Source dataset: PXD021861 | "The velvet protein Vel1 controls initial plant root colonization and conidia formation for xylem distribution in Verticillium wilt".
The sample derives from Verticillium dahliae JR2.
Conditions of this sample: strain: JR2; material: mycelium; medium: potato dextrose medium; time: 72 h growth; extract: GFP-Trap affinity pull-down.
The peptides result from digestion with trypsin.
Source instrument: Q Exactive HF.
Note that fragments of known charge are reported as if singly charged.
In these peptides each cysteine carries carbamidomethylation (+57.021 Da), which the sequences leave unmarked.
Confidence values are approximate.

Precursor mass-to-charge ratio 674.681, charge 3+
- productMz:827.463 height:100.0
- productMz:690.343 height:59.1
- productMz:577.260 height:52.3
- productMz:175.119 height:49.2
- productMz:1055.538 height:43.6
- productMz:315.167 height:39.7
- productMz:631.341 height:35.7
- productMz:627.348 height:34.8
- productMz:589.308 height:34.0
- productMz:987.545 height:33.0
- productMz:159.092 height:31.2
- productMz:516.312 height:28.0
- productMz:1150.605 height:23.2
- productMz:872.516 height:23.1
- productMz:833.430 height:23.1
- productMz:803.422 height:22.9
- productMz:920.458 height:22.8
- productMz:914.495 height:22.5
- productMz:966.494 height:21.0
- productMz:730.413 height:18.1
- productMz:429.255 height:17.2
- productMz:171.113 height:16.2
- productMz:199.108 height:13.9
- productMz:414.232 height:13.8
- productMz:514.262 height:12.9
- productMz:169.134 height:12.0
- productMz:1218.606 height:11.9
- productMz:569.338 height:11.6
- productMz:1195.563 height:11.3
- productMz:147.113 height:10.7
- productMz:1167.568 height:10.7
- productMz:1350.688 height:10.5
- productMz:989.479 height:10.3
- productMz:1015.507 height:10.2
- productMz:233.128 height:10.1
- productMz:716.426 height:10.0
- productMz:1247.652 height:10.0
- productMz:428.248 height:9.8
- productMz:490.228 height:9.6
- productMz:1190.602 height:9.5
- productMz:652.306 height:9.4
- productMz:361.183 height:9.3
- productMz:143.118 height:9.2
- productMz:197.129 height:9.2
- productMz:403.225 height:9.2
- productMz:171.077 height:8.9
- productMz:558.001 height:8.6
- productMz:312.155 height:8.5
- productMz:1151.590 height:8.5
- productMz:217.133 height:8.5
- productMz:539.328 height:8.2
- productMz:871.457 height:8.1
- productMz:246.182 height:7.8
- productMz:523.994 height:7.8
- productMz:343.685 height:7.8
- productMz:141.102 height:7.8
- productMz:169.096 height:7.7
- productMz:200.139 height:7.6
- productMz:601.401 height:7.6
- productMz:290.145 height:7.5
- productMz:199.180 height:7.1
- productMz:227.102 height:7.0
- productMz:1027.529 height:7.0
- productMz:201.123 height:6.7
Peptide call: YTRPAPFSSTSPVDILDR (99%)
Monoisotopic mass: 2021.0218 Da; Share of listed intensity explained: 35%; Bonds covered: 12 of 17; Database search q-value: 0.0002; Neutral mass: 2021.021 Da; Order not fixed by the main ion series: Y1-A5, S9-T10
Explained peaks:
- productMz:827.463 height:100.0 annotation:y7
- productMz:690.343 height:59.1 annotation:?
- productMz:577.260 height:52.3 annotation:?
- productMz:175.119 height:49.2 annotation:y1
- productMz:1055.538 height:43.6 annotation:?
- productMz:315.167 height:39.7 annotation:?
- productMz:631.341 height:35.7 annotation:y5
- productMz:627.348 height:34.8 annotation:?
- productMz:589.308 height:34.0 annotation:b5
- productMz:987.545 height:33.0 annotation:?
- productMz:159.092 height:31.2 annotation:?
- productMz:516.312 height:28.0 annotation:y4
- productMz:1150.605 height:23.2 annotation:?
- productMz:872.516 height:23.1 annotation:?
- productMz:833.430 height:23.1 annotation:b7
- productMz:803.422 height:22.9 annotation:?
- productMz:920.458 height:22.8 annotation:b8
- productMz:914.495 height:22.5 annotation:y8
- productMz:966.494 height:21.0 annotation:?
- productMz:730.413 height:18.1 annotation:y6
- productMz:429.255 height:17.2 annotation:?
- productMz:171.113 height:16.2 annotation:?
- productMz:199.108 height:13.9 annotation:?
- productMz:414.232 height:13.8 annotation:y7^2
- productMz:514.262 height:12.9 annotation:?
- productMz:169.134 height:12.0 annotation:?
- productMz:1218.606 height:11.9 annotation:?
- productMz:569.338 height:11.6 annotation:?
- productMz:1195.563 height:11.3 annotation:b11
- productMz:147.113 height:10.7 annotation:?
- productMz:1167.568 height:10.7 annotation:?
- productMz:1350.688 height:10.5 annotation:?
- productMz:989.479 height:10.3 annotation:b9-H2O
- productMz:1015.507 height:10.2 annotation:?
- productMz:233.128 height:10.1 annotation:?
- productMz:716.426 height:10.0 annotation:?
- productMz:1247.652 height:10.0 annotation:?
- productMz:428.248 height:9.8 annotation:?
- productMz:490.228 height:9.6 annotation:?
- productMz:1190.602 height:9.5 annotation:?
- productMz:652.306 height:9.4 annotation:?
- productMz:361.183 height:9.3 annotation:?
- productMz:143.118 height:9.2 annotation:?
- productMz:197.129 height:9.2 annotation:?
- productMz:403.225 height:9.2 annotation:y3
- productMz:171.077 height:8.9 annotation:?
- productMz:558.001 height:8.6 annotation:?
- productMz:312.155 height:8.5 annotation:internal-PVD
- productMz:1151.590 height:8.5 annotation:?
- productMz:217.133 height:8.5 annotation:?
- productMz:539.328 height:8.2 annotation:?
- productMz:871.457 height:8.1 annotation:?
- productMz:246.182 height:7.8 annotation:?
- productMz:523.994 height:7.8 annotation:?
- productMz:343.685 height:7.8 annotation:b6^2
- productMz:141.102 height:7.8 annotation:?
- productMz:169.096 height:7.7 annotation:?
- productMz:200.139 height:7.6 annotation:?
- productMz:601.401 height:7.6 annotation:?
- productMz:290.145 height:7.5 annotation:y2
- productMz:199.180 height:7.1 annotation:?
- productMz:227.102 height:7.0 annotation:?
- productMz:1027.529 height:7.0 annotation:?
- productMz:201.123 height:6.7 annotation:?